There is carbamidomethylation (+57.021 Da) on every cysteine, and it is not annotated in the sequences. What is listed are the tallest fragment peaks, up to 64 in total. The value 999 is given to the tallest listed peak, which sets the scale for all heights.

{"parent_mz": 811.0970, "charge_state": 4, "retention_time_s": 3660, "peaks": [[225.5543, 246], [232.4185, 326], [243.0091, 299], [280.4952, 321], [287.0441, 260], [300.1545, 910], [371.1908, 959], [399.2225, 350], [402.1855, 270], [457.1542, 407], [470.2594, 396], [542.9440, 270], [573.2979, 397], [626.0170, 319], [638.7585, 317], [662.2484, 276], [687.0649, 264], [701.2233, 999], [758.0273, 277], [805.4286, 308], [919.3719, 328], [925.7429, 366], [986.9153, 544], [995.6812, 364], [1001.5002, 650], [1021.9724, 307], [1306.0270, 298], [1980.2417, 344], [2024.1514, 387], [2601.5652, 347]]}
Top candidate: ADLAVPEDDEDVGVEDEEEEEEEKEQHK 60%
Peak identities: int. PEDDED at 701.2233 | b4 at 371.1908 | b3 at 300.1545 | y16++ at 986.9153 | int. PEDD at 457.1542 | b5 at 470.2594 | int. DLAV at 399.2225

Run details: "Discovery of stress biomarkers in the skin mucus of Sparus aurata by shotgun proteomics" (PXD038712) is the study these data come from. Origin (species): Sparus aurata. The sample: material: skin mucus; treatment: hypoxia. Proteins were subjected to digestion with trypsin. Run on Q Exactive.